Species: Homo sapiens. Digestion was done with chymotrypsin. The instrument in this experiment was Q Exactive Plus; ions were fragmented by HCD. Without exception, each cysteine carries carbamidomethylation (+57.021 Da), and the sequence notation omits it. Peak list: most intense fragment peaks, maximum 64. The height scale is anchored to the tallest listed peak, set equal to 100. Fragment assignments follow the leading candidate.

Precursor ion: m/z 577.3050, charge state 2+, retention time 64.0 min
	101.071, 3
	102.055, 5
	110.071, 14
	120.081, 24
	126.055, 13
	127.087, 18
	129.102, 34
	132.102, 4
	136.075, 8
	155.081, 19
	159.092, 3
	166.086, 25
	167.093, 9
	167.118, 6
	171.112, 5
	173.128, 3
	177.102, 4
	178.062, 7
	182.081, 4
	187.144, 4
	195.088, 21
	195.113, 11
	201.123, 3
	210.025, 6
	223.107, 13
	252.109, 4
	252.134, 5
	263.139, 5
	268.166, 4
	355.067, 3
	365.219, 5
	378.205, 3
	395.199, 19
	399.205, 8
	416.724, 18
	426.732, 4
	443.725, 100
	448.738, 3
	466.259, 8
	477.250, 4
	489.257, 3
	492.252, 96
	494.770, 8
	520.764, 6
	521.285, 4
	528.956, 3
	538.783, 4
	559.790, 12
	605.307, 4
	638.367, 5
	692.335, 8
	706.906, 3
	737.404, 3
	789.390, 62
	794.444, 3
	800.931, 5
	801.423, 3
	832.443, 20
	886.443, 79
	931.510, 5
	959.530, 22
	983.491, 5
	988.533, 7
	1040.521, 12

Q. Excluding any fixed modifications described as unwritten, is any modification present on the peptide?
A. Modifications to report: none.

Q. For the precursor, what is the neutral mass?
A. 1152.595 Da [(m/z − 1.00728) × 2].

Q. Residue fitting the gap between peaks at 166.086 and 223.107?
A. The gap is 57.021, which matches glycine (G), residue mass 57.021.

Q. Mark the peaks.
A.
166.09	y1
223.11	y2
959.53	y9
195.09	b2
252.11	b3
832.44	b8
416.72	b8²⁺
931.51	b9
466.26	b9²⁺
988.53	b10
494.77	b10²⁺
167.09	a2
110.07	imm. H
120.08	imm. F

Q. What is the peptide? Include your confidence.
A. GHGLRPVDVGF
ID confidence: 0.90
Competing matches: n/a

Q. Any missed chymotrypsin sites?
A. n = 1; after L4.

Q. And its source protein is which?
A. Septin-5 (SEPTIN5, Q99719), residues 164 to 174.